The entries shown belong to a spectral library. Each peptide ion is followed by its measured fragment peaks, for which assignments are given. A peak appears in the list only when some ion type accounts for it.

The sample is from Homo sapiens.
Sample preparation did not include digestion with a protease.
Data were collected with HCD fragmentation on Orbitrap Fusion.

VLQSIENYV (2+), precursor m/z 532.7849
84.044|145 Imm-E-H2O
86.096|557 Imm-L/I
87.055|65 Imm-N
101.071|150 Imm-Q
102.055|71 Imm-E
118.086|371 y1
136.076|1000 Imm-Y
173.128|109 internal SI-CO
185.165|207 a2
198.087|88 internal QS-H2O
201.124|58 internal SI
213.160|126 b2
215.139|20 internal IE-CO
216.098|54 internal QS
226.082|43 internal EN-H2O
242.150|55 internal LQ
243.134|63 internal IE
244.093|59 internal EN
250.119|58 internal NY-CO
278.114|35 internal NY
281.150|127 y2
311.172|69 internal LQS-H2O
329.182|33 internal LQS
341.219|83 b3
357.177|23 internal IEN
395.193|51 y3
407.158|20 internal ENY
410.240|51 b4-H2O
428.251|38 b4
506.225|18 y4-H2O
507.212|25 y4-NH3
513.341|21 a5
523.325|52 b5-H2O
524.235|82 y4
541.336|53 b5
670.379|34 b6
784.420|85 b7
947.481|28 b8
Assignment confidence: 0.99

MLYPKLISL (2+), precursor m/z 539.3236
84.081|145 Imm-K-NH3
86.097|589 Imm-L/I
104.053|329 Imm-M
132.103|251 y1
136.077|500 Imm-Y
199.182|57 internal LI-CO
201.125|60 y2-H2O
217.139|1000 a2
219.136|301 y2
226.157|281 internal PK
227.177|43 internal LI
233.130|40 internal YP-CO
245.134|613 b2
261.125|32 internal YP
339.242|192 internal PKL
355.274|31 internal KLI
389.222|77 internal YPK
408.199|232 b3
417.264|140 y7^2
452.327|139 internal PKLI
473.779|25 b8^2
502.307|148 internal LYPK
573.403|52 y5
652.445|26 y6-H2O
670.456|737 y6
746.433|71 b6
833.520|756 y7
859.518|241 b7
946.548|62 b8
946.607|58 y8
Assignment confidence: 0.99

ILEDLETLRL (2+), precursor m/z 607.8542
86.096|1000 Imm-L/I
102.055|71 Imm-E
132.102|86 y1
199.180|319 a2
227.175|222 b2
288.204|80 y2
502.335|103 y4
542.307|172 b9^2
631.379|201 y5
744.461|177 y6
859.489|251 y7
988.532|660 y8
1101.620|138 y9
Assignment confidence: 0.99